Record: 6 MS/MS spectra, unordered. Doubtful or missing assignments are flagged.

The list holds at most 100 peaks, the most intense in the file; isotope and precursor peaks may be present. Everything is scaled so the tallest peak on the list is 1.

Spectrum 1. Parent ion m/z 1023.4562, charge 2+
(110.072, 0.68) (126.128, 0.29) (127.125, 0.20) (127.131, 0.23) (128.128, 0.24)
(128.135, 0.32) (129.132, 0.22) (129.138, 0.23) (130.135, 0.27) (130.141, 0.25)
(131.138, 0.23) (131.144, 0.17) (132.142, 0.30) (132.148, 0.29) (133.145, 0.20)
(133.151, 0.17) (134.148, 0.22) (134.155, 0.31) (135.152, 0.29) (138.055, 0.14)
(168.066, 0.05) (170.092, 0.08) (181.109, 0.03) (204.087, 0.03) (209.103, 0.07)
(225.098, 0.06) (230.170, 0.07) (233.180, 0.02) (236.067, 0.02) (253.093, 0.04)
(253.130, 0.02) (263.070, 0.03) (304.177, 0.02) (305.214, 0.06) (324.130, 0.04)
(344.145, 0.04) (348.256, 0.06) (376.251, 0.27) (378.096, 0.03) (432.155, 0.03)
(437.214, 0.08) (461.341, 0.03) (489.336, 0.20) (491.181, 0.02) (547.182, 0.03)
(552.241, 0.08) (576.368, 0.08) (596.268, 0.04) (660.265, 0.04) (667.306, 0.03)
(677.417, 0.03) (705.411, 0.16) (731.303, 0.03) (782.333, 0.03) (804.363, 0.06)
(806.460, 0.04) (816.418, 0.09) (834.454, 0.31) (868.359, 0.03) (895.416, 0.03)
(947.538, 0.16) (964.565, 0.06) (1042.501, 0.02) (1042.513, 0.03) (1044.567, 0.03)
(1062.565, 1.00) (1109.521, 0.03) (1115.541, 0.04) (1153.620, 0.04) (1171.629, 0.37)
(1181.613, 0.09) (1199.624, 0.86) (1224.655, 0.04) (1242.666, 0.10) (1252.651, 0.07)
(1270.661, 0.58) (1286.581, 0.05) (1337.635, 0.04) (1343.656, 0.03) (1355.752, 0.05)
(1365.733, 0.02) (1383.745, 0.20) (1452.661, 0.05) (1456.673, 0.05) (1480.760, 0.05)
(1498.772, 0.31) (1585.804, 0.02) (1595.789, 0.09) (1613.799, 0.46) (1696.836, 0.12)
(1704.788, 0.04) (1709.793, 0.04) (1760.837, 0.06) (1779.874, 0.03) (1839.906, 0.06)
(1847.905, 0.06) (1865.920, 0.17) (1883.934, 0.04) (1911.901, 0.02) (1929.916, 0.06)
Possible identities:
1. (+304.21)-AISEELDHALNDM(+15.99)T(+79.97)S, probability 0.95
Formula: C75[13C]7H134N19[15N]2O35PS | Theoretical neutral mass: 2044.8985 Da | Precursor neutral mass: 2044.898 Da | Order taken from the database: N11-S15
What each peak is:
- 376.251: b(1)
- 489.336: b(2)
- 576.368: b(3)
- 705.411: b(4)
- 834.454: b(5)
- 947.538: b(6)
- 1062.565: b(7)
- 1199.624: b(8)
- 1270.661: b(9)
- 1383.745: b(10)
- 1181.613: b(8)-H2O
- 1252.651: b(9)-H2O
- 1365.733: b(10)-H2O
- 1480.760: b(11)-NH3
- 1595.789: b(12)-NH3
- 348.256: a(1)
- 461.341: a(2)
- 677.417: a(4)
- 806.460: a(5)
- 1171.629: a(8)
- 1242.666: a(9)
- 1355.752: a(10)
- 181.109: int. HA-CO
- 209.103: int. HA
- 225.098: int. DH-CO
- 253.093: int. DH
- 263.070: int. DM(+15.99)
- 324.130: int. DHA
- 437.214: int. LDHA
- 110.072: imm H
- 305.214: tag ion
- 126.128: tag reporter
- 127.125: tag reporter
- 127.131: tag reporter
- 128.128: tag reporter
- 128.135: tag reporter
- 129.132: tag reporter
- 129.138: tag reporter
- 130.135: tag reporter
- 130.141: tag reporter
- 131.138: tag reporter
- 131.144: tag reporter
- 132.142: tag reporter
- 132.148: tag reporter
- 133.145: tag reporter
- 133.151: tag reporter
- 134.148: tag reporter
- 134.155: tag reporter
- 135.152: tag reporter

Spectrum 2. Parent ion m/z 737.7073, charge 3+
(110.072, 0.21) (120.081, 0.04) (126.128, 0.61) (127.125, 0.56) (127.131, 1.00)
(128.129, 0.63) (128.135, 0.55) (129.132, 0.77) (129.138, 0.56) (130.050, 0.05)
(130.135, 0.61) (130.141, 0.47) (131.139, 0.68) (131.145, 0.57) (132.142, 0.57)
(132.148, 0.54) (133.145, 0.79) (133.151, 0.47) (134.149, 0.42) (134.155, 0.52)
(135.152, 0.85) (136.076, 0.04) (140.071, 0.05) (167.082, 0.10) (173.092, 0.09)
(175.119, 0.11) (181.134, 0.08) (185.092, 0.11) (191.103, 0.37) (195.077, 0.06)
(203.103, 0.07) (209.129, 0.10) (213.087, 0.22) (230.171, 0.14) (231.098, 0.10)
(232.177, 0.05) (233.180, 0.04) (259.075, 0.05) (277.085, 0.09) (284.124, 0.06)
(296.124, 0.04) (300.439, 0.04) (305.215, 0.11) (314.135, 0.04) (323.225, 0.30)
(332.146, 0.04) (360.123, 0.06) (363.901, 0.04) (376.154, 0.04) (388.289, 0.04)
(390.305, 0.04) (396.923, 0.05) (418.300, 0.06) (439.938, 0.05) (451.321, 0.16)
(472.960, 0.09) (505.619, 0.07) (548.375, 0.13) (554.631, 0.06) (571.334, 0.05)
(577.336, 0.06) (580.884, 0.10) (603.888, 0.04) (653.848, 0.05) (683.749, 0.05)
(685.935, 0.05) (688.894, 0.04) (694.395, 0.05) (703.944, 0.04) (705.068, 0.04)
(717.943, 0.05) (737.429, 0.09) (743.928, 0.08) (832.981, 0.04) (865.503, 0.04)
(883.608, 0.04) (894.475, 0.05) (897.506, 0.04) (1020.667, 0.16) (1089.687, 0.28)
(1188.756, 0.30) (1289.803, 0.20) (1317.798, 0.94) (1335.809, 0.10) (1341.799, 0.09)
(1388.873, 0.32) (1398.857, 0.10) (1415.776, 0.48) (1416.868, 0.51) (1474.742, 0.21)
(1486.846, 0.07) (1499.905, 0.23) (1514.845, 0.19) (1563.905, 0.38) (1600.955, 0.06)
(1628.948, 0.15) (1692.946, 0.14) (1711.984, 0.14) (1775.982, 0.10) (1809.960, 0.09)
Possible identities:
1. (+304.21)-LVRPLHS(+79.97)VEVM(+15.99)ETETA, probability 0.98
Formula: C86[13C]7H157N22[15N]2O33PS | Theoretical neutral mass: 2210.0979 Da | Precursor neutral mass: 2210.100 Da | Order taken from the database: V2-L5, S7-E9, M11-E14, T15-A16
What each peak is:
- 191.103: y(2)
- 418.300: b(1)
- 883.608: b(5)
- 1020.667: b(6)
- 1415.776: b(9)
- 1514.845: b(10)
- 173.092: y(2)-H2O
- 1089.687: b(7)-H3PO4
- 1188.756: b(8)-H3PO4
- 1317.798: b(9)-H3PO4
- 1416.868: b(10)-H3PO4
- 1563.905: b(11)-H3PO4
- 1692.946: b(12)-H3PO4
- 897.506: b(13)-H3PO4²⁺
- 390.305: a(1)
- 1486.846: a(10)
- 203.103: int. ET-CO
- 213.087: int. ET-H2O
- 231.098: int. ET
- 259.075: int. M(+15.99)E-H2O
- 277.085: int. M(+15.99)E
- 314.135: int. TET-H2O
- 332.146: int. TET
- 376.154: int. EVM(+15.99)
- 110.072: imm H
- 305.215: tag ion
- 126.128: tag reporter
- 127.125: tag reporter
- 127.131: tag reporter
- 128.129: tag reporter
- 128.135: tag reporter
- 129.132: tag reporter
- 129.138: tag reporter
- 130.135: tag reporter
- 130.141: tag reporter
- 131.139: tag reporter
- 131.145: tag reporter
- 132.142: tag reporter
- 132.148: tag reporter
- 133.145: tag reporter
- 133.151: tag reporter
- 134.149: tag reporter
- 134.155: tag reporter
- 135.152: tag reporter

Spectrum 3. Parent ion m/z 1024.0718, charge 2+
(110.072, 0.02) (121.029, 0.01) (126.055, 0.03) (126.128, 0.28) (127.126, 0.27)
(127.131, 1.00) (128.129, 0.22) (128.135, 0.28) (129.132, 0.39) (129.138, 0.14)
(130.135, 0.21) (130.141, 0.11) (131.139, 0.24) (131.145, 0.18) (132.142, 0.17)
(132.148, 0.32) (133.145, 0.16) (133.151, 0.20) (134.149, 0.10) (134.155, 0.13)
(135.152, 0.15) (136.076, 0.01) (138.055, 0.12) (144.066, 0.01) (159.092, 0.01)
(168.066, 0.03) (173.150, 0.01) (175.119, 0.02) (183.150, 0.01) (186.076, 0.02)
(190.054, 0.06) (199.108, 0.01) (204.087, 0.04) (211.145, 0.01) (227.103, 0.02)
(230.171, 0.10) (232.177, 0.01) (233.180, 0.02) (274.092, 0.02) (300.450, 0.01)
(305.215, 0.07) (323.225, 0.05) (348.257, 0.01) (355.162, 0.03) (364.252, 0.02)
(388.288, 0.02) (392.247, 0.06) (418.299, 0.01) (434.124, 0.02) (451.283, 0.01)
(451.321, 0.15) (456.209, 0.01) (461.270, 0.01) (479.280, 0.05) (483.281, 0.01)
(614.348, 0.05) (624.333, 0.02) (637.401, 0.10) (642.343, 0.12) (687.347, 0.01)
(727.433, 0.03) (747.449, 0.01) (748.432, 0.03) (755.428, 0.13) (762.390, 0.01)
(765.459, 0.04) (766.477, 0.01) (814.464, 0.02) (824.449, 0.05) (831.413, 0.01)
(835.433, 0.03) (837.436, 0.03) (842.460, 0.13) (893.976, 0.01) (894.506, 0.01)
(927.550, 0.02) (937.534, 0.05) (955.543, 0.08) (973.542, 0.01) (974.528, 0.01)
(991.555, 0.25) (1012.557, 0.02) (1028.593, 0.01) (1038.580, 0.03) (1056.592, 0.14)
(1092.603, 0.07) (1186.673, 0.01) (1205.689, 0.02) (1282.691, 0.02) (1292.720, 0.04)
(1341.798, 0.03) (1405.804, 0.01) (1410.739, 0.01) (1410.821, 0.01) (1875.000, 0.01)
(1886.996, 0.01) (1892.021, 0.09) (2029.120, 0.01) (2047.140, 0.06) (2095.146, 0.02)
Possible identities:
1. (+304.21)-SSYLSLTPEQWK(+304.21), probability 0.99
Formula: C82[13C]14H149N17[15N]4O27 | Theoretical neutral mass: 2046.1283 Da | Precursor neutral mass: 2046.129 Da | Order taken from the database: none
What each peak is:
- 451.321: y(1)
- 637.401: y(2)
- 765.459: y(3)
- 894.506: y(4)
- 991.555: y(5)
- 1092.603: y(6)
- 1205.689: y(7)
- 1292.720: y(8)
- 1405.804: y(9)
- 392.247: b(1)
- 479.280: b(2)
- 642.343: b(3)
- 755.428: b(4)
- 842.460: b(5)
- 955.543: b(6)
- 1056.592: b(7)
- 1282.691: b(9)
- 1410.739: b(10)
- 747.449: y(3)-H2O
- 748.432: y(3)-NH3
- 973.542: y(5)-H2O
- 974.528: y(5)-NH3
- 461.270: b(2)-H2O
- 624.333: b(3)-H2O
- 824.449: b(5)-H2O
- 937.534: b(6)-H2O
- 1038.580: b(7)-H2O
- 364.252: a(1)
- 451.283: a(2)
- 614.348: a(3)
- 727.433: a(4)
- 814.464: a(5)
- 927.550: a(6)
- 1028.593: a(7)
- 2047.140: prec
- 199.108: int. TP
- 227.103: int. PE
- 355.162: int. PEQ
- 456.209: int. TPEQ
- 136.076: imm Y
- 159.092: imm W
- 305.215: tag ion
- 126.128: tag reporter
- 127.126: tag reporter
- 127.131: tag reporter
- 128.129: tag reporter
- 128.135: tag reporter
- 129.132: tag reporter
- 129.138: tag reporter
- 130.135: tag reporter
- 130.141: tag reporter
- 131.139: tag reporter
- 131.145: tag reporter
- 132.142: tag reporter
- 132.148: tag reporter
- 133.145: tag reporter
- 133.151: tag reporter
- 134.149: tag reporter
- 134.155: tag reporter
- 135.152: tag reporter

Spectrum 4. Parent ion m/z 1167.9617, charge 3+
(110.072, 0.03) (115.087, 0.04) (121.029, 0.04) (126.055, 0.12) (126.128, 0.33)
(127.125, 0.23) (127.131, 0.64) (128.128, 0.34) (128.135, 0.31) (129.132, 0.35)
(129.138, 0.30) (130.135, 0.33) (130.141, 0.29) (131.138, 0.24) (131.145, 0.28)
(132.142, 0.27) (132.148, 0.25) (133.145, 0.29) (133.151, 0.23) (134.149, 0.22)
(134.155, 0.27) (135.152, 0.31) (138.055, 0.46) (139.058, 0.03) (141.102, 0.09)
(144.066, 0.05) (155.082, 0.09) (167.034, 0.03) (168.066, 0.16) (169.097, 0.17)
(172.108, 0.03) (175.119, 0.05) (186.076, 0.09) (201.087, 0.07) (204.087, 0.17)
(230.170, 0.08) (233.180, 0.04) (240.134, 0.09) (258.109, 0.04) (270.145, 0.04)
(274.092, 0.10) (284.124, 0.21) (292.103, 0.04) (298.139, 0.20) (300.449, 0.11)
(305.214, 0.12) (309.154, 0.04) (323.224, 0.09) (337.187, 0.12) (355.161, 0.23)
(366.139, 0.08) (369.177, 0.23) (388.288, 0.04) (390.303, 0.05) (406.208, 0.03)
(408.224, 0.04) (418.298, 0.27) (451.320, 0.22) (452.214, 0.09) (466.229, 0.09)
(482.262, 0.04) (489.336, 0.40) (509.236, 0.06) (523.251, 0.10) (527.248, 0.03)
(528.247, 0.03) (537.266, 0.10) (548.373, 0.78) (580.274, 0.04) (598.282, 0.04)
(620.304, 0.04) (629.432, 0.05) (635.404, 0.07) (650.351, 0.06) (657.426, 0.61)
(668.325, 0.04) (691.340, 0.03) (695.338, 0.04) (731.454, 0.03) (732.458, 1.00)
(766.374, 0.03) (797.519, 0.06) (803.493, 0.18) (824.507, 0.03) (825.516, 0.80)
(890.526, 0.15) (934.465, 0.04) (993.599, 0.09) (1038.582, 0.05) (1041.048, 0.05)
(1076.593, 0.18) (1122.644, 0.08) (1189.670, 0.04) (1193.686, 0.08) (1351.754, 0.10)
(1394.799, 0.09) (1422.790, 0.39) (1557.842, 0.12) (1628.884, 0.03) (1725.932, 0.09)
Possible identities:
1. (+304.21)-LAPAPAPAEATGAPGEAPAPAAELGESAPSPK(+304.21), probability 0.99
Formula: C143[13C]14H251N35[15N]4O50 | Theoretical neutral mass: 3500.8648 Da | Precursor neutral mass: 3500.863 Da | Order taken from the database: P3-A4, P5-A6, P7-A8, T11-G12, P14-A17, P20-E23, G25-E26
What each peak is:
- 451.320: y(1)
- 548.373: y(2)
- 635.404: y(3)
- 732.458: y(4)
- 803.493: y(5)
- 890.526: y(6)
- 1076.593: y(8)
- 1189.670: y(9)
- 1557.842: y(13)
- 1628.884: y(14)
- 1725.932: y(15)
- 418.298: b(1)
- 489.336: b(2)
- 657.426: b(4)
- 825.516: b(6)
- 993.599: b(8)
- 1122.644: b(9)
- 1193.686: b(10)
- 1351.754: b(12)
- 1422.790: b(13)
- 390.303: a(1)
- 629.432: a(4)
- 797.519: a(6)
- 1394.799: a(13)
- 141.102: int. AP-CO
- 155.082: int. PG
- 169.097: int. AP
- 201.087: int. AE
- 240.134: int. APA
- 258.109: int. GEA
- 284.124: int. PGE
- 298.139: int. PAE
- 337.187: int. APAP
- 355.161: int. APGE
- 369.177: int. APAE
- 408.224: int. PAPAA
- 452.214: int. PGEAP
- 466.229: int. PAPAE
- 482.262: int. PAAEL
- 523.251: int. PGEAPA
- 527.248: int. PAEATG
- 537.266: int. PAPAEA
- 305.214: tag ion
- 126.128: tag reporter
- 127.125: tag reporter
- 127.131: tag reporter
- 128.128: tag reporter
- 128.135: tag reporter
- 129.132: tag reporter
- 129.138: tag reporter
- 130.135: tag reporter
- 130.141: tag reporter
- 131.138: tag reporter
- 131.145: tag reporter
- 132.142: tag reporter
- 132.148: tag reporter
- 133.145: tag reporter
- 133.151: tag reporter
- 134.149: tag reporter
- 134.155: tag reporter
- 135.152: tag reporter

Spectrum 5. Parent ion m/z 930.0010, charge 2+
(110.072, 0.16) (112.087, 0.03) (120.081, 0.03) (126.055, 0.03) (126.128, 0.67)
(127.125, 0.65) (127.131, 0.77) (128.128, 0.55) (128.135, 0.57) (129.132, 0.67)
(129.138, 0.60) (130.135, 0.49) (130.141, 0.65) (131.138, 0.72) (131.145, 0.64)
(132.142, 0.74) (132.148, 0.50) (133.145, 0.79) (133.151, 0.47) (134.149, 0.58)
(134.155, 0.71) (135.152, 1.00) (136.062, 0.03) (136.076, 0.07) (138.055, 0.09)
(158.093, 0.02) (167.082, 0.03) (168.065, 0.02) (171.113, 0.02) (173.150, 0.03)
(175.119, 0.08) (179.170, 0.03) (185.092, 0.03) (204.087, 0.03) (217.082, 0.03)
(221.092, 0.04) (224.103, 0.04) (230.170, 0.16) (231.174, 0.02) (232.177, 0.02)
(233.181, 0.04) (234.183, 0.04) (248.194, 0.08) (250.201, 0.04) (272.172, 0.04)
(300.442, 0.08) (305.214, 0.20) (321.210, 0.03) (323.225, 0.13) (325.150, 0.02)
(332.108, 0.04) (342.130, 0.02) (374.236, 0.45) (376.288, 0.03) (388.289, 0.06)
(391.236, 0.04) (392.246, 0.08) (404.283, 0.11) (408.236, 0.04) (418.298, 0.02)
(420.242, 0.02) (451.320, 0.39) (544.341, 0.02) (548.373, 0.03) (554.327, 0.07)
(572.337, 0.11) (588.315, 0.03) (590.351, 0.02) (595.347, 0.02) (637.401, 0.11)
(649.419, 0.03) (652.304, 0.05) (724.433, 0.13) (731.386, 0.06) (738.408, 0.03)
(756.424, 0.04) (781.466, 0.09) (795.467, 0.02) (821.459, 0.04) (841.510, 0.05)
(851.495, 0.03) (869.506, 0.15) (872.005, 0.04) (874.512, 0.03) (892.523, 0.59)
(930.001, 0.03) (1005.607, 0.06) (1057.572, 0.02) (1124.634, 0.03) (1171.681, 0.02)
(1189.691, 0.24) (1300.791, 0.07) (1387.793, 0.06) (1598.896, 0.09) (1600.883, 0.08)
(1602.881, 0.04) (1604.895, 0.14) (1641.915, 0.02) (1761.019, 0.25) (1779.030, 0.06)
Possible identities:
1. (+304.21)-S(+79.97)PTPSLPASWK(+304.21), probability 0.95
Formula: C70[13C]14H134N15[15N]4O25P | Theoretical neutral mass: 1857.9887 Da | Precursor neutral mass: 1857.987 Da | Order taken from the database: P2-T3, P4-S5
What each peak is:
- 451.320: y(1)
- 637.401: y(2)
- 724.433: y(3)
- 795.467: y(4)
- 892.523: y(5)
- 1005.607: y(6)
- 1189.691: y(8)
- 595.347: y(8)²⁺
- 1387.793: y(10)
- 874.512: y(5)-H2O
- 1171.681: y(8)-H2O
- 572.337: b(3)-H3PO4
- 652.304: b(3)-H2O
- 756.424: b(5)-H3PO4
- 869.506: b(6)-H3PO4
- 1124.634: b(9)-H3PO4
- 930.001: prec²⁺
- 305.214: tag ion
- 126.128: tag reporter
- 127.125: tag reporter
- 127.131: tag reporter
- 128.128: tag reporter
- 128.135: tag reporter
- 129.132: tag reporter
- 129.138: tag reporter
- 130.135: tag reporter
- 130.141: tag reporter
- 131.138: tag reporter
- 131.145: tag reporter
- 132.142: tag reporter
- 132.148: tag reporter
- 133.145: tag reporter
- 133.151: tag reporter
- 134.149: tag reporter
- 134.155: tag reporter
- 135.152: tag reporter

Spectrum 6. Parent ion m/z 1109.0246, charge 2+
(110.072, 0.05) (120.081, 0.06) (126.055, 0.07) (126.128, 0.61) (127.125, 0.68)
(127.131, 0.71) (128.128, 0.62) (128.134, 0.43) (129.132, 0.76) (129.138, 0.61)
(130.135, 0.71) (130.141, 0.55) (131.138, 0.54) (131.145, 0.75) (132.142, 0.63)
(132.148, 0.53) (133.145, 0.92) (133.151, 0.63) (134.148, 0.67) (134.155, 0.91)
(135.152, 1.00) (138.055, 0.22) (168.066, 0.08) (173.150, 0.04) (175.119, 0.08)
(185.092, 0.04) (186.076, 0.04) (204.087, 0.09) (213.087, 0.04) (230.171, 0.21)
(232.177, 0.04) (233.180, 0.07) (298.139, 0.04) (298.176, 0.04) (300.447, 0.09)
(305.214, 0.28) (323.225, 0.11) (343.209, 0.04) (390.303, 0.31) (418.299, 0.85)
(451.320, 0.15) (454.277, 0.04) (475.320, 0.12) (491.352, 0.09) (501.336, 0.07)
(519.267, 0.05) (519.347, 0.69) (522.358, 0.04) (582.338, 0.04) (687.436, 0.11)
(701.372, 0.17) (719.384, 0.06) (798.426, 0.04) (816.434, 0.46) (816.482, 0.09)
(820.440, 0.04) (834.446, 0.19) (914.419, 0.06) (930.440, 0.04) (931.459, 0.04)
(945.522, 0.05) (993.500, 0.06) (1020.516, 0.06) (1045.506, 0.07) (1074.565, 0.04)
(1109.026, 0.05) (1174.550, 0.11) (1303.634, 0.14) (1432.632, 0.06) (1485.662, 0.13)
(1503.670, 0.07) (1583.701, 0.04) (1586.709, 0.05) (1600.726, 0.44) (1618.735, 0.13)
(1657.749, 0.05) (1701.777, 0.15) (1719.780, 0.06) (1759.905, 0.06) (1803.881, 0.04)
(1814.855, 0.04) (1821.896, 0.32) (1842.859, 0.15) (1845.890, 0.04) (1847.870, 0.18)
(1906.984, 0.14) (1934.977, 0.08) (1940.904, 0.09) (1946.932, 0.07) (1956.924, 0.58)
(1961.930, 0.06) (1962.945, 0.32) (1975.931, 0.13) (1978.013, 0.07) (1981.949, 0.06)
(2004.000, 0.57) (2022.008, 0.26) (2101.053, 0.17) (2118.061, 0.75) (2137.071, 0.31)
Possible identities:
1. (+304.21)-LTPAEEENN(+0.98)S(+79.97)FQRLSP, probability 0.80
Precursor neutral mass: 2216.035 Da
What each peak is:
- 914.419: y(7)
- 418.299: b(1)
- 519.347: b(2)
- 687.436: b(4)
- 816.482: b(5)
- 945.522: b(6)
- 1074.565: b(7)
- 1303.634: b(9)
- 185.092: y(2)-H2O
- 298.176: y(3)-H2O
- 454.277: y(4)-H2O
- 582.338: y(5)-H2O
- 816.434: y(7)-H3PO4
- 931.459: y(8)-H3PO4
- 1045.506: y(9)-H3PO4
- 1174.550: y(10)-H3PO4
- 1432.632: y(12)-H3PO4
- 1503.670: y(13)-H3PO4
- 1600.726: y(14)-H3PO4
- 1701.777: y(15)-H3PO4
- 501.336: b(2)-H2O
- 1803.881: b(13)-H3PO4
- 2004.000: b(15)-H3PO4
- 390.303: a(1)
- 491.352: a(2)
- 1109.026: prec²⁺
- 298.139: int. PAE
- 120.081: imm F
- 305.214: tag ion
- 126.128: tag reporter
- 127.125: tag reporter
- 127.131: tag reporter
- 128.128: tag reporter
- 128.134: tag reporter
- 129.132: tag reporter
- 129.138: tag reporter
- 130.135: tag reporter
- 130.141: tag reporter
- 131.138: tag reporter
- 131.145: tag reporter
- 132.142: tag reporter
- 132.148: tag reporter
- 133.145: tag reporter
- 133.151: tag reporter
- 134.148: tag reporter
- 134.155: tag reporter
- 135.152: tag reporter

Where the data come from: Sample species: Homo sapiens. Enzymatic digestion was performed using trypsin. Run on Q Exactive HF-X. The peak lists were processed by MaxQuant, which moves fragments of known charge to their 1+ m/z.